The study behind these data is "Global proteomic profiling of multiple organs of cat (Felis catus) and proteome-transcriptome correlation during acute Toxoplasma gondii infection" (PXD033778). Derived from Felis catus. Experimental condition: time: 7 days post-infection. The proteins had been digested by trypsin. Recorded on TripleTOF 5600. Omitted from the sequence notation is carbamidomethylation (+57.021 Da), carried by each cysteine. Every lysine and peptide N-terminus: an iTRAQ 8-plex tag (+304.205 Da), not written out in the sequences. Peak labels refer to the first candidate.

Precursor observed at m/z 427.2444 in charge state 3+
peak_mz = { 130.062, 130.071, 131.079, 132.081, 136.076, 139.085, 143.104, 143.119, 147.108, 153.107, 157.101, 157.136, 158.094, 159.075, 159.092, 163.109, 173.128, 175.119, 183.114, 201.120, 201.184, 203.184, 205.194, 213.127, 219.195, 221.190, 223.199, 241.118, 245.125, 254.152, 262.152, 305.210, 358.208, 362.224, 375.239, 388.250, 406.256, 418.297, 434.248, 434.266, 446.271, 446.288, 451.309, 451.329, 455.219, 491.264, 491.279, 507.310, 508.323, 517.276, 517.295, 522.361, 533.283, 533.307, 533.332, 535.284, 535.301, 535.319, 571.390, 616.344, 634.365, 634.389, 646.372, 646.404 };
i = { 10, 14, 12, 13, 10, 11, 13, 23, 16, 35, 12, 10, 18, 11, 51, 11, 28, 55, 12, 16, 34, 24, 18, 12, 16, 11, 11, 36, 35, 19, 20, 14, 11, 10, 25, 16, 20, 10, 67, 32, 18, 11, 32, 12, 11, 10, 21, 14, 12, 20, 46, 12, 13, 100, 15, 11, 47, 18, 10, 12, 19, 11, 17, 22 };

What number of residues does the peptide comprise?
9 residues.

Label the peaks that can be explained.
175.119  y1 +R
262.152  y2 +S
375.239  y3 +L
446.271  y4 +A
533.307  y5 +S
434.248  b1 +E
535.301  b2 +T
634.365  b3 +V
158.094  y1-17
245.125  y2-17
358.208  y3-17
517.295  b2-18
406.256  a1
507.310  a2
305.210  tag ion

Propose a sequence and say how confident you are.
ETVLSALSR
Assignment confidence: 99%